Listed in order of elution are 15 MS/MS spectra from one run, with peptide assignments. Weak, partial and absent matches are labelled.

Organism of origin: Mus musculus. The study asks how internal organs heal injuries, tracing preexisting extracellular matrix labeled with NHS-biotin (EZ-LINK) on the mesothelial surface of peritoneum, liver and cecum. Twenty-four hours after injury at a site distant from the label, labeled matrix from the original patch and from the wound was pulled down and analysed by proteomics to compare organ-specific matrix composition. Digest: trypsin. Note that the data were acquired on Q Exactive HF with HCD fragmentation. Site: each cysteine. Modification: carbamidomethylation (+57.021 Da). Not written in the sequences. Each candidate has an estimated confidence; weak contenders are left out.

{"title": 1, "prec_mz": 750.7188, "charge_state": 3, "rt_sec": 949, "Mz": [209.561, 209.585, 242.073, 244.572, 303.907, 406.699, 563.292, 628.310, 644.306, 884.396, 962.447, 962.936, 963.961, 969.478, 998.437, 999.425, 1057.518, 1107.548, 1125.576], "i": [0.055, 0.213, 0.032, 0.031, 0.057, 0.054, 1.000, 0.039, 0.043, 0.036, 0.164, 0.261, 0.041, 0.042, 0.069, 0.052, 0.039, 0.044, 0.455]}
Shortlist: none found

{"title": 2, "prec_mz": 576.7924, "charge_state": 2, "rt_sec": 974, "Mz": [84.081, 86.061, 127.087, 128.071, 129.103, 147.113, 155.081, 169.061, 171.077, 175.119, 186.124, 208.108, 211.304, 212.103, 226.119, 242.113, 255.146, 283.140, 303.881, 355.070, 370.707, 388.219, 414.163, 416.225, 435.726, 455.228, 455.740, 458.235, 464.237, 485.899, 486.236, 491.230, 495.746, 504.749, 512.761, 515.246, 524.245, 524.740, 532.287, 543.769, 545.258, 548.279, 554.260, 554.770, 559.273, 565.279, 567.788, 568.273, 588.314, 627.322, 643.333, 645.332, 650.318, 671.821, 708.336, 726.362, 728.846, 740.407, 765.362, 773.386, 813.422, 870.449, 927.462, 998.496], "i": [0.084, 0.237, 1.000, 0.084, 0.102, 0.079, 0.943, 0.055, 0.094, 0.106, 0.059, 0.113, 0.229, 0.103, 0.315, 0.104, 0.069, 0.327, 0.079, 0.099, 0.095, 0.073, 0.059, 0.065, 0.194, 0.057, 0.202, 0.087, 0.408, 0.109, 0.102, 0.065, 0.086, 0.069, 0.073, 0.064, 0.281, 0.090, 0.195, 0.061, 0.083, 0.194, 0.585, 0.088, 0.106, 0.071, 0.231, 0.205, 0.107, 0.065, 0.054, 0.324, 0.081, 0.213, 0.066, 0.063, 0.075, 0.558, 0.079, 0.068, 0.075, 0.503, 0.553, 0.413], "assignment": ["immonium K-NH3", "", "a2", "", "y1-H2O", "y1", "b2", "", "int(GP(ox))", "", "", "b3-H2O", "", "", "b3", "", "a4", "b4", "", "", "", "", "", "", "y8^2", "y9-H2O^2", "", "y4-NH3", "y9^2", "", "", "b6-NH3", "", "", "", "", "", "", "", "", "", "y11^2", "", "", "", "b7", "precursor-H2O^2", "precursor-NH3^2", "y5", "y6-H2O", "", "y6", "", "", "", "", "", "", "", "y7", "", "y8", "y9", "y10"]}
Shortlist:
1. GPAGPQGP(ox)RGDK (favoured, 70%)

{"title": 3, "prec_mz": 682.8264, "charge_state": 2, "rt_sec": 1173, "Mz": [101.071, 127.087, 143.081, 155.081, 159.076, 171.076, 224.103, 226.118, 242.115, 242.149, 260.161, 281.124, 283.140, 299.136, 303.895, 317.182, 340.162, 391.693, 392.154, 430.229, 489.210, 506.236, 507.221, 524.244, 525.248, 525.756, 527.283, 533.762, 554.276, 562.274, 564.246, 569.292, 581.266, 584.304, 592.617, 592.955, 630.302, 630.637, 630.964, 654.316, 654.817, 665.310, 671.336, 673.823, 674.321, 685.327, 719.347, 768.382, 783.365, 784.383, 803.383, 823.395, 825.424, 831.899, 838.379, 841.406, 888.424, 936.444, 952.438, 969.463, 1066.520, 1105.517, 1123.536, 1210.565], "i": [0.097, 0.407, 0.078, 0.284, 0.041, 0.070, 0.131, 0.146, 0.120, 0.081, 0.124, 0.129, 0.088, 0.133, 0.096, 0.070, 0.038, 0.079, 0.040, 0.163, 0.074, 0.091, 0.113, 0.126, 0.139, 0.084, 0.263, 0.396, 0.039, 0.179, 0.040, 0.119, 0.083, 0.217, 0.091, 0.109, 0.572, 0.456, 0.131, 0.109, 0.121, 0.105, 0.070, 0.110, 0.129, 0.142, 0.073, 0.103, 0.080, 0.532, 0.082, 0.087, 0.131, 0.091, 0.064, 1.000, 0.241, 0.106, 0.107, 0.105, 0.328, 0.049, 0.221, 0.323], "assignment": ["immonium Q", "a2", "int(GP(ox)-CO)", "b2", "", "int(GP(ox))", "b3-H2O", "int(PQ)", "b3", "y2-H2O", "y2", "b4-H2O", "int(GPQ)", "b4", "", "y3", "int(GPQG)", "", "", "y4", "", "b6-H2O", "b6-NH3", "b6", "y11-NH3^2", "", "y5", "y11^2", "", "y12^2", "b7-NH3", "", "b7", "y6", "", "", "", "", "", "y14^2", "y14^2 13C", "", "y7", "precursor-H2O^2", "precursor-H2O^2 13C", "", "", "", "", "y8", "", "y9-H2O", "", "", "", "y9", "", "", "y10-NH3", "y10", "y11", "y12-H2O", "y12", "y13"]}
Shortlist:
1. GPSGPQGP(ox)SGPP(ox)GP(ox)K (favoured, 75%)

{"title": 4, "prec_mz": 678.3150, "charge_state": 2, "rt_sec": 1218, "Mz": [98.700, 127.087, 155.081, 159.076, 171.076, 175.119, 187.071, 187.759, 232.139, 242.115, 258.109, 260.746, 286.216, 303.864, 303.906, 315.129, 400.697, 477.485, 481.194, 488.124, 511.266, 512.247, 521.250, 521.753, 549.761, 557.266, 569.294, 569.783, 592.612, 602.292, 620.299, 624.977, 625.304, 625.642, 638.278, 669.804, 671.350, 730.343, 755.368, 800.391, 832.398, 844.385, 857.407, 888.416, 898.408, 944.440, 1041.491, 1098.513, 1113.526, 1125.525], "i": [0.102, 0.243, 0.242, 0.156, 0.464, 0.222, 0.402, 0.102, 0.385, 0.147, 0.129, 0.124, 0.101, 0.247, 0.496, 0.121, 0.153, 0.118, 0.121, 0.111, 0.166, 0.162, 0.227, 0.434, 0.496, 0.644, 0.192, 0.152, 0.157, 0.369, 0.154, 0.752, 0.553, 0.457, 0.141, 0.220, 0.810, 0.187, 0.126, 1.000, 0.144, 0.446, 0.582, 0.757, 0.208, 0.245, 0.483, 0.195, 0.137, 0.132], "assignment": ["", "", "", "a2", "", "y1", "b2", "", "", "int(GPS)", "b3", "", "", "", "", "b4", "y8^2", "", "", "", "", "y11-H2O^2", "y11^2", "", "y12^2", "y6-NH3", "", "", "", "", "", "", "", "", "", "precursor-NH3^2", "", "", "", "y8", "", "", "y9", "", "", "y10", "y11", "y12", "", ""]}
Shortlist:
1. GEAGPSGP(ox)P(ox)GP(ox)TGAR (favoured, 70%)

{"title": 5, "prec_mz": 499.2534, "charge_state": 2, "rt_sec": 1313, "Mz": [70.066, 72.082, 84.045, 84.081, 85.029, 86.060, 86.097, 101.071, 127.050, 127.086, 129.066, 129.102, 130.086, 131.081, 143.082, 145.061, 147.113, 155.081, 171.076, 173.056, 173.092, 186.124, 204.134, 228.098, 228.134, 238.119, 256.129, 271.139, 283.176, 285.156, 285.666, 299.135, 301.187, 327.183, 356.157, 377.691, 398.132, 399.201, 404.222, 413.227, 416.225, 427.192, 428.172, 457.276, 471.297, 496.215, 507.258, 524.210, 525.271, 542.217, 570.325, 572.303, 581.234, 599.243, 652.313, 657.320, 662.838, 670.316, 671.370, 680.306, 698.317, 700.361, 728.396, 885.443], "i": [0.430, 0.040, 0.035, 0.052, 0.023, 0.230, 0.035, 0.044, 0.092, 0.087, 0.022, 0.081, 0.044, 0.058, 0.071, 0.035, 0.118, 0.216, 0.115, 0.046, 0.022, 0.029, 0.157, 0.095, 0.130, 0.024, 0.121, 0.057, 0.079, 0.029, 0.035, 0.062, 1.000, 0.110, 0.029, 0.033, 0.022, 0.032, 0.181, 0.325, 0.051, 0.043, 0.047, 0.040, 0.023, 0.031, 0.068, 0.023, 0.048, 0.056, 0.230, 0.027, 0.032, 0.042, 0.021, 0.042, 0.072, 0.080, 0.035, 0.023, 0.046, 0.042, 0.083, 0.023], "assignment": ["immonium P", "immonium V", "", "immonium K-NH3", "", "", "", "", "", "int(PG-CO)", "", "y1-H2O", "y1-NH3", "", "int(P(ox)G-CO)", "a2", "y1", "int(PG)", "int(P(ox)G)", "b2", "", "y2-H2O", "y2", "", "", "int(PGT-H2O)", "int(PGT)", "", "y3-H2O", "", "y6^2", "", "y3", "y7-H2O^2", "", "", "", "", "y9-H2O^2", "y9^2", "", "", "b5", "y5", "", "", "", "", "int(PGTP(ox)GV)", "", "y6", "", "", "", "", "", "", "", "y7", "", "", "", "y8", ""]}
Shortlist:
1. GDPGTP(ox)GVPGK (probable, 90%)
Mods: oxidation on P6
Calculated monoisotopic mass: 996.4876 Da
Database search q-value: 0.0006

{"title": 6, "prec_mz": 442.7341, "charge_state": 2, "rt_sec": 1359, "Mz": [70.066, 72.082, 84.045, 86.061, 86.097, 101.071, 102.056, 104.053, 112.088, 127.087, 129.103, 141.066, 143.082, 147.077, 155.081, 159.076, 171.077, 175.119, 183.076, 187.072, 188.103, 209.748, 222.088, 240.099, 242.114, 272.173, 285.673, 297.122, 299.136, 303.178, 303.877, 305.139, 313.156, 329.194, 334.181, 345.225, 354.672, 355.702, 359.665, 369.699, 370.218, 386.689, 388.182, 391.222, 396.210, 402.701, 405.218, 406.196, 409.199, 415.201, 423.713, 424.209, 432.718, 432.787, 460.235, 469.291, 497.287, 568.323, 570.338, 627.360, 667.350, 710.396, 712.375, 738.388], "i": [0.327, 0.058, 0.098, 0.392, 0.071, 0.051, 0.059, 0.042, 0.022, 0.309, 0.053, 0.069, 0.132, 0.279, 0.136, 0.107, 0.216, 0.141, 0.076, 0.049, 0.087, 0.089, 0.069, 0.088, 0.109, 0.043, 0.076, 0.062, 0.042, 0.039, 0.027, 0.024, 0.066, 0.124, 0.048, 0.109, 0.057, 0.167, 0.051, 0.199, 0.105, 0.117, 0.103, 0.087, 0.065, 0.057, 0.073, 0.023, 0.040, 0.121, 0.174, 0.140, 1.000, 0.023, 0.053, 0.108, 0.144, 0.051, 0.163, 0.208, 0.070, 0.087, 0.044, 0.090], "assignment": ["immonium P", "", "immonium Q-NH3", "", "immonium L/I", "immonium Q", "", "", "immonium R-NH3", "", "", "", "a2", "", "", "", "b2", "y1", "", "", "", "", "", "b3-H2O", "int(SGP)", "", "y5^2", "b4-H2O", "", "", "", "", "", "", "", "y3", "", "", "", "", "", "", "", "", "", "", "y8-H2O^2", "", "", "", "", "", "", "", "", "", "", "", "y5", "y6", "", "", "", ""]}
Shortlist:
1. GP(ox)SGPQGIR (uncertain, 40%)

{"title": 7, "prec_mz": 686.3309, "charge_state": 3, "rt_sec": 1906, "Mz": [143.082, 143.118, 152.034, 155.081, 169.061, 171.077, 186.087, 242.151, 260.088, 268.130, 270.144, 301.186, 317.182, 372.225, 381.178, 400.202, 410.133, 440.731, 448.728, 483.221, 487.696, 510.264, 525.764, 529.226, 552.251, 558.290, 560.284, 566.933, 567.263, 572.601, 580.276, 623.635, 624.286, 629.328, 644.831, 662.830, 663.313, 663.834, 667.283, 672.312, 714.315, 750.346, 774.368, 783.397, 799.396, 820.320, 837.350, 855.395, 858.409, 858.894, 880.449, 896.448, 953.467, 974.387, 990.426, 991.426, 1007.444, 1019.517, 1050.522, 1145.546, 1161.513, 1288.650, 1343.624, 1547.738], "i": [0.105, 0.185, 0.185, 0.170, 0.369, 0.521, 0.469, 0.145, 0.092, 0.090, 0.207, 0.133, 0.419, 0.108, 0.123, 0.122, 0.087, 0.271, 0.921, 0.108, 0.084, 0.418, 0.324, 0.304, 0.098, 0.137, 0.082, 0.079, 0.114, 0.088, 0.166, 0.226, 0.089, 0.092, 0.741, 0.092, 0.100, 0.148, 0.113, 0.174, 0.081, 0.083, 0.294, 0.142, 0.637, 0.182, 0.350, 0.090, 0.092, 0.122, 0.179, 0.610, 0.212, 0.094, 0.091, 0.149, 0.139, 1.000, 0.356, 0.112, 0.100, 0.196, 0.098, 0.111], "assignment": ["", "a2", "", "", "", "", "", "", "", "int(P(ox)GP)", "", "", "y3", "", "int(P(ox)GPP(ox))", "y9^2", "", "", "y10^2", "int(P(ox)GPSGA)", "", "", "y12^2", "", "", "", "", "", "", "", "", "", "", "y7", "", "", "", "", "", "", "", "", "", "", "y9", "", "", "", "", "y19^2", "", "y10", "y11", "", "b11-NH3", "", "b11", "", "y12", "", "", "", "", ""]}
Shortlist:
1. GLP(ox)GPP(ox)GNNGNPGPP(ox)GPSGAP(ox)GK (outside chance, 30%)

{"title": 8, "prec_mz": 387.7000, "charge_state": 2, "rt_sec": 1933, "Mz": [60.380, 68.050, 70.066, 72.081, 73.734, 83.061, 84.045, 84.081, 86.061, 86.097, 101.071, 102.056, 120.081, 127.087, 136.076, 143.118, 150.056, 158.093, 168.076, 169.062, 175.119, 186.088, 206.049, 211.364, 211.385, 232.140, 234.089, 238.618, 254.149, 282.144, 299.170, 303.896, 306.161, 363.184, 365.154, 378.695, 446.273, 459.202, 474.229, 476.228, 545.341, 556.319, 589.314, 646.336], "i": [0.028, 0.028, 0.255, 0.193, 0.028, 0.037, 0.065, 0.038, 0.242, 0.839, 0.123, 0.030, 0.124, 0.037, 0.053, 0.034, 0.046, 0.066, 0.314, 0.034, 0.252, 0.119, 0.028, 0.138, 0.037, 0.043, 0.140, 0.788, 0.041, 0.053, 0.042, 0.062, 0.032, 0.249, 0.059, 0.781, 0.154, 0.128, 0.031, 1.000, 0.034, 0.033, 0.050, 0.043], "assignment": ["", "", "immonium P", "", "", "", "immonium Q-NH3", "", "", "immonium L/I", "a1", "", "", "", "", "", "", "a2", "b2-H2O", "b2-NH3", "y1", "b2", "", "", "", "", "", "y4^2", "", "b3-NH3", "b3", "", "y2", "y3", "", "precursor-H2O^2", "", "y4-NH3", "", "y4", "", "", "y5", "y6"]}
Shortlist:
1. QGLP(ox)GMR (probable, 90%)
Mods: oxidation on P4
Calculated monoisotopic mass: 773.3854 Da
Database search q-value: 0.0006

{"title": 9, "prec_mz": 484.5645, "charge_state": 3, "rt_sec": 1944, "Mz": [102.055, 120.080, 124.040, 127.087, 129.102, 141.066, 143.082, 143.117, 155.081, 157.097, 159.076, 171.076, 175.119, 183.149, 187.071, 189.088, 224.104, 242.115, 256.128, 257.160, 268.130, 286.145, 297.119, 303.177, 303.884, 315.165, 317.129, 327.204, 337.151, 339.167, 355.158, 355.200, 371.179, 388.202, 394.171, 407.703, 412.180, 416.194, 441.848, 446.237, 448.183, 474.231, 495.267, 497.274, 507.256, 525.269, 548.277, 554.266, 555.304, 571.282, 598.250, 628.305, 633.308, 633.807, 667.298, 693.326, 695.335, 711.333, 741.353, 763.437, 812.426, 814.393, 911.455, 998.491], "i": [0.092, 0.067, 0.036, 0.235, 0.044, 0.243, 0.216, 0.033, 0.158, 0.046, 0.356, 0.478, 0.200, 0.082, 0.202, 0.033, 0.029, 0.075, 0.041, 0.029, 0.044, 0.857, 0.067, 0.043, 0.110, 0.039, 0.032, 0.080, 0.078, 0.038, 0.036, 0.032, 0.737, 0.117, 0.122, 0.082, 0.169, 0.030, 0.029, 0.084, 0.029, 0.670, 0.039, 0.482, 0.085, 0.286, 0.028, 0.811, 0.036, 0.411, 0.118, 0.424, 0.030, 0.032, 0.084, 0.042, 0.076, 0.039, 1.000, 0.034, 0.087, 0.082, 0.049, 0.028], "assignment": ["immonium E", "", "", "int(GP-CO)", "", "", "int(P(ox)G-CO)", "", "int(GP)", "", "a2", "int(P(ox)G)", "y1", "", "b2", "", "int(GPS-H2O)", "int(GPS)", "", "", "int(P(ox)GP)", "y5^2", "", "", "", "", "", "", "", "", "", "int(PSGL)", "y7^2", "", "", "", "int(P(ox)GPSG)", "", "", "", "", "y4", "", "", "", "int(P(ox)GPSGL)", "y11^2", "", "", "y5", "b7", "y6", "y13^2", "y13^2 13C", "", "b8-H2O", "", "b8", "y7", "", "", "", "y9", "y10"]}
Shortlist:
1. GEP(ox)GPSGLP(ox)GPP(ox)GER (favoured, 70%)

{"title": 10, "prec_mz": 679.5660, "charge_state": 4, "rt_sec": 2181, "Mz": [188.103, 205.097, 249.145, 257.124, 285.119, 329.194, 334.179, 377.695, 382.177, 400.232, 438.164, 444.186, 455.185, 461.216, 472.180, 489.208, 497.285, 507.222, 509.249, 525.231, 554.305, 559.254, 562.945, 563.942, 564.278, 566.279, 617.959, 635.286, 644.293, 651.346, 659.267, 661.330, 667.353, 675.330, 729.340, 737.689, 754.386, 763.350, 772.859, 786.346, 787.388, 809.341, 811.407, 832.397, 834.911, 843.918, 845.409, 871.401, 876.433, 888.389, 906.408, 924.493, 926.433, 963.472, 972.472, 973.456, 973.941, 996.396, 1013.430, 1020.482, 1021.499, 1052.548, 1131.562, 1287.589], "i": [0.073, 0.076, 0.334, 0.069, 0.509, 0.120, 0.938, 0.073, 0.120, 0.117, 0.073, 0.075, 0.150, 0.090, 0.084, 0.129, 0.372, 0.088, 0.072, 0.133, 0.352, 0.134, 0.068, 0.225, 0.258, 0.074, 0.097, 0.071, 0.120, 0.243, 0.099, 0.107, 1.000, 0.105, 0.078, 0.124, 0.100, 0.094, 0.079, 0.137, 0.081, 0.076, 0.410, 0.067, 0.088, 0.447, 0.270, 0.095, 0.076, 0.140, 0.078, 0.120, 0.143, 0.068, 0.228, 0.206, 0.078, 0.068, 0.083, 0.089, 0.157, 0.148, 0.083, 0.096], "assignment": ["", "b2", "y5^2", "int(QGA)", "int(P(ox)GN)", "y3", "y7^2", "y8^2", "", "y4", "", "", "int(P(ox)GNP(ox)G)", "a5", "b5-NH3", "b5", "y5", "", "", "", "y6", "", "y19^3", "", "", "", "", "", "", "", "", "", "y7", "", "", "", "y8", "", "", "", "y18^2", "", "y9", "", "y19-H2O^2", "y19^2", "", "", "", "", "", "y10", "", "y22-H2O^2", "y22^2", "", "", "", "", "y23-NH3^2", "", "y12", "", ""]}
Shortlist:
1. GFP(ox)GNP(ox)GP(ox)P(ox)GSP(ox)GAAGHQGAIGSP(ox)GPAGPR (favoured, 70%)

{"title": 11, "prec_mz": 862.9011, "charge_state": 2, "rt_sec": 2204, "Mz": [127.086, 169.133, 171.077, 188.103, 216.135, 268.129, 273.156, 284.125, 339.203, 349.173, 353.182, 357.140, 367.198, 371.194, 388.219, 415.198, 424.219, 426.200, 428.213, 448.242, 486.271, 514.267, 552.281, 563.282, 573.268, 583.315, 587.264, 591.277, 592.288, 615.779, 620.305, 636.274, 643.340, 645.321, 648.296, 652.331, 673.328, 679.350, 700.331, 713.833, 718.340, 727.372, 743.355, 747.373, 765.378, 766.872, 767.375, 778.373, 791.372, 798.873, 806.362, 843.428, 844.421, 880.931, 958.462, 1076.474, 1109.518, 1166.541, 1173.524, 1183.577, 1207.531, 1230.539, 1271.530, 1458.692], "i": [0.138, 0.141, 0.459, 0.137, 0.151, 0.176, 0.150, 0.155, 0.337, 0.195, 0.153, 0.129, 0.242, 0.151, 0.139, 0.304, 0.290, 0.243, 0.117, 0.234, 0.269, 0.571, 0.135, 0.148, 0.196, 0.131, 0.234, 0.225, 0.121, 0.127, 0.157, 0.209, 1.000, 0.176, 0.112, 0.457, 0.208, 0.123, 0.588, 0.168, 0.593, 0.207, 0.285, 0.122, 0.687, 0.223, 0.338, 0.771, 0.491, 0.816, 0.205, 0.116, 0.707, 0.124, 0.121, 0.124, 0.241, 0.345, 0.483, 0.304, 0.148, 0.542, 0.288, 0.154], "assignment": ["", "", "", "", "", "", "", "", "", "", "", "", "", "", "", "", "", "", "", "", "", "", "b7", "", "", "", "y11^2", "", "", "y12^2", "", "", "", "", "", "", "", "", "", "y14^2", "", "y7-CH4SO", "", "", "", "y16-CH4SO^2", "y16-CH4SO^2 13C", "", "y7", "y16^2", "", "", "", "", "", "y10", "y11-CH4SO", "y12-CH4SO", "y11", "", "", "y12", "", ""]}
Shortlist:
1. GAP(ox)GPVGPP(ox)GDP(ox)GLM(ox)GER (uncertain, 40%)

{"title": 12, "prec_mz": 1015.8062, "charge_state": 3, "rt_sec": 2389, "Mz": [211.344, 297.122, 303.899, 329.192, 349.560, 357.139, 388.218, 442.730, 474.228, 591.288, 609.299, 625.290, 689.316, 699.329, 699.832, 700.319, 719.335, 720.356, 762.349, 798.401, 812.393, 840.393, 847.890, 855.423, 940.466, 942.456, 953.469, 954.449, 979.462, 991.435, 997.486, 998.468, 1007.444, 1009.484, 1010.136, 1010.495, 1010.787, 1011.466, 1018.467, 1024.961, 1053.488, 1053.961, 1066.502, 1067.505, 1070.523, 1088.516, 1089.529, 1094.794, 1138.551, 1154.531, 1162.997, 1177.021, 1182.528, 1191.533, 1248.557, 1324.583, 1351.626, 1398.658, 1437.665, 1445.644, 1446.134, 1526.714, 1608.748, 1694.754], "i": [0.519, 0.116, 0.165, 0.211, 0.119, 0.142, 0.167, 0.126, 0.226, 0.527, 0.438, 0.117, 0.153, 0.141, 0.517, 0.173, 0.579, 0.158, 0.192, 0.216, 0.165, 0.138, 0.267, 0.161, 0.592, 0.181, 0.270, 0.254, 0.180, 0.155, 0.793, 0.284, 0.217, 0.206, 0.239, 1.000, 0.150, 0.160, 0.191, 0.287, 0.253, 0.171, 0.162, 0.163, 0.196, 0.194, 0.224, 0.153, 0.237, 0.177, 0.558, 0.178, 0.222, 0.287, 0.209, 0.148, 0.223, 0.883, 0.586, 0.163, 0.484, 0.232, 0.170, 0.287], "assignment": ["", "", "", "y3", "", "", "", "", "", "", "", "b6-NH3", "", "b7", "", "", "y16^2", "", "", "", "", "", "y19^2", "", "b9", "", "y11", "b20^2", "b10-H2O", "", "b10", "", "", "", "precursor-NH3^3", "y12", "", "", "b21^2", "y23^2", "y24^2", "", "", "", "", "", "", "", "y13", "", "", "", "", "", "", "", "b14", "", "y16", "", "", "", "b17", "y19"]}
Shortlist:
1. GHRGFSGLQGPP(ox)GSP(ox)GSP(ox)GEQGPSGASGPAGPR (outside chance, 35%)

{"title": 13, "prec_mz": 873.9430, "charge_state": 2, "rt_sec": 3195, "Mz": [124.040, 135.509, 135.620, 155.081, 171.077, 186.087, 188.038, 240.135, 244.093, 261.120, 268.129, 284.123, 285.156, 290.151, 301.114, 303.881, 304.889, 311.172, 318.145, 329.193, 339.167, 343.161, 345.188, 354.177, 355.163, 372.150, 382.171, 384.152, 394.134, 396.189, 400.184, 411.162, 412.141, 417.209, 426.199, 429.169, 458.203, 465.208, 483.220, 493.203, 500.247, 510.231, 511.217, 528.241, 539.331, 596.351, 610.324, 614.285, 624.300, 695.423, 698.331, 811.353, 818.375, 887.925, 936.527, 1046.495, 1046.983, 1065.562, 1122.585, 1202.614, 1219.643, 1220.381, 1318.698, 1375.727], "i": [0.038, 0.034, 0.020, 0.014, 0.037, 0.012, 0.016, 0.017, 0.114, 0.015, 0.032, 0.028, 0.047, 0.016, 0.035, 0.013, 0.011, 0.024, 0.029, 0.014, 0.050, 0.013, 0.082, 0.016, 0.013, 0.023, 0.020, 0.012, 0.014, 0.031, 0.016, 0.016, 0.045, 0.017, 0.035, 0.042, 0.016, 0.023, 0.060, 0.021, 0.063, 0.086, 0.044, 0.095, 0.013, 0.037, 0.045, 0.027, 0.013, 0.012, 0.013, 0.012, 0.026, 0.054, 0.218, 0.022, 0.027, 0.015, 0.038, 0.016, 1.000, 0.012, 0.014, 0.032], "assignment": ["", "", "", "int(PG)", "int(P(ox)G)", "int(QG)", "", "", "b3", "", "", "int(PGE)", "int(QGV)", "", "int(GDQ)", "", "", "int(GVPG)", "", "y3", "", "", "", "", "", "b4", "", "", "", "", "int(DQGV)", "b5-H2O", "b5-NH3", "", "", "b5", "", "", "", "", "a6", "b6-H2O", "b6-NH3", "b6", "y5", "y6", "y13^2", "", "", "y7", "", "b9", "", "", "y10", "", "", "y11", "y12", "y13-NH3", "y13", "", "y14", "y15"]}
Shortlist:
1. AGDQGVPGEP(ox)GAVGPLGPR (favoured, 70%)

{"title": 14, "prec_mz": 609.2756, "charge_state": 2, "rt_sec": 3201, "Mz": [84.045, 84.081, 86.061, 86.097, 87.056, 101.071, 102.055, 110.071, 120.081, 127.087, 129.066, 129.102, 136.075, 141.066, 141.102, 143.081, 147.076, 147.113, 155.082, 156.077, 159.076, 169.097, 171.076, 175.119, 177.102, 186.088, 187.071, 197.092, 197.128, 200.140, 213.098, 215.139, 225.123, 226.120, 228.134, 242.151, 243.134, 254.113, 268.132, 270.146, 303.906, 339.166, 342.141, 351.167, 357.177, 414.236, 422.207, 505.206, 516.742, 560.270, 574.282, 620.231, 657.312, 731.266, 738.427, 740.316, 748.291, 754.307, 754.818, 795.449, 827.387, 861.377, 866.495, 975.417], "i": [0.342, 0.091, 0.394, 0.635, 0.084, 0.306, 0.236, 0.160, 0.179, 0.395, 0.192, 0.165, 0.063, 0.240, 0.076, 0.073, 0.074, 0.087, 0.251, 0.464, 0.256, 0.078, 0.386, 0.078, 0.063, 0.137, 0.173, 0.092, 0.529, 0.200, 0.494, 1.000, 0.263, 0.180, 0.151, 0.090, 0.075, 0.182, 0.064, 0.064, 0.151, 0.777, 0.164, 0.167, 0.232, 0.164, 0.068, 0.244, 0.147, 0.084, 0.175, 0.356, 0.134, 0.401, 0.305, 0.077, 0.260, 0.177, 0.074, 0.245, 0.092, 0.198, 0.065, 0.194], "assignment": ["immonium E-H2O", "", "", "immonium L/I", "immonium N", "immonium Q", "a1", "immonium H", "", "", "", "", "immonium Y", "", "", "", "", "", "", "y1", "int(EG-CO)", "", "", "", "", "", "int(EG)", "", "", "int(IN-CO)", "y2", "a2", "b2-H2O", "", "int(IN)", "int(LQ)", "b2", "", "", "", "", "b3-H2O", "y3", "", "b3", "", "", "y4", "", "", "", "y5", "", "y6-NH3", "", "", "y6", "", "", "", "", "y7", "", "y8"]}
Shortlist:
1. EINLQDYEGH (secure, 99%)
Mods: none
Calculated monoisotopic mass: 1216.5360 Da
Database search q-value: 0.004

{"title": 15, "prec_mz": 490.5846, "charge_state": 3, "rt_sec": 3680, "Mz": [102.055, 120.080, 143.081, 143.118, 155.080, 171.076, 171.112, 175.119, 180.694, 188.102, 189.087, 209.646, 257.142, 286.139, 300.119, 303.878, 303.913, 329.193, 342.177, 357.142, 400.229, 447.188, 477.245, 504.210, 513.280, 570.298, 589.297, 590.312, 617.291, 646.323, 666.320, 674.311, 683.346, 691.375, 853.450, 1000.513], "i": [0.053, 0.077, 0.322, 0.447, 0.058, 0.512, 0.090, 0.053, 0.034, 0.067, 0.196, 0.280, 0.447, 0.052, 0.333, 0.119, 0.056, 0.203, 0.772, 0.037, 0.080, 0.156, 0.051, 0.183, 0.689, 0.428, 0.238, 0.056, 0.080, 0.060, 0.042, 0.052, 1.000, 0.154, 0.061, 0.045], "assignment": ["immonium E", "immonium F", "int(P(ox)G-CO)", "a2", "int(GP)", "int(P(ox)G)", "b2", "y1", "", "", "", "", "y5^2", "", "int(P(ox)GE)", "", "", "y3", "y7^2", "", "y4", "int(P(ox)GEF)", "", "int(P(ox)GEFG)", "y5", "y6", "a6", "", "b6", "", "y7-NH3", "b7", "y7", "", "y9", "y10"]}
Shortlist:
1. GLP(ox)GEFGLP(ox)GP(ox)AGPR (favoured, 70%)